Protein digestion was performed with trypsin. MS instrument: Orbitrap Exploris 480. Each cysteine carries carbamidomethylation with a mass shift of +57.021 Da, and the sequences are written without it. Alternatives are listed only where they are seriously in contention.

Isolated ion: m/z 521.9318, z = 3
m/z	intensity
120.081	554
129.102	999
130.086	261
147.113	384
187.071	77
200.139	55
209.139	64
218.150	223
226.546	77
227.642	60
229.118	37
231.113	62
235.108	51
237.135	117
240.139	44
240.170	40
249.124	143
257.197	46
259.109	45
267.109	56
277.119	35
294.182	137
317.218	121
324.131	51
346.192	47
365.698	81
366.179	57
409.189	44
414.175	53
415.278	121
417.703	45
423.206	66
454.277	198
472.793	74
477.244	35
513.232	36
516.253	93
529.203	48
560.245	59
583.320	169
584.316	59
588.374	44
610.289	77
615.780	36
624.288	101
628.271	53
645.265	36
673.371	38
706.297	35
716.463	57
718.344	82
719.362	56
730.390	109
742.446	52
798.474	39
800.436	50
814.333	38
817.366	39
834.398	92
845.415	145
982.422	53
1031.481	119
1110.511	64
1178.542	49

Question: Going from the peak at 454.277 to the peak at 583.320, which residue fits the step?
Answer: The two peaks differ by 129.043; this matches glutamate (E), residue mass 129.043.

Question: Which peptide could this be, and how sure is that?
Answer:
  KKEFGEDFEHVAK (very high)

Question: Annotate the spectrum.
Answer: {"129.102": "b2++", "120.081": "imm(F)", "147.113": "y1", "130.086": "y1-NH3", "218.150": "y2", "454.277": "y4", "583.320": "y5", "845.415": "y7", "249.124": "int(EF-CO)", "317.218": "y3", "1031.481": "y9", "237.135": "int(HV)", "730.390": "y6", "624.288": "b10++", "834.398": "b7", "718.344": "y12++", "365.698": "y6++", "187.071": "int(GE)", "209.139": "int(HV-CO)", "1110.511": "b9", "227.642": "y4++", "366.179": "int(EHV)", "267.109": "int(EH)", "200.139": "y2-H2O", "414.175": "int(FEH)", "1178.542": "y10", "529.203": "int(DFEH)", "257.197": "b2", "259.109": "int(EF-H2O)", "417.703": "b7++", "409.189": "b7-NH3++", "240.170": "b2-NH3", "817.366": "b7-NH3", "615.780": "b10-NH3++", "277.119": "int(EF)"}

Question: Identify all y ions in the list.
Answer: y1, y2, y3, y4, y5, y6, y7, y9, y10 and y12.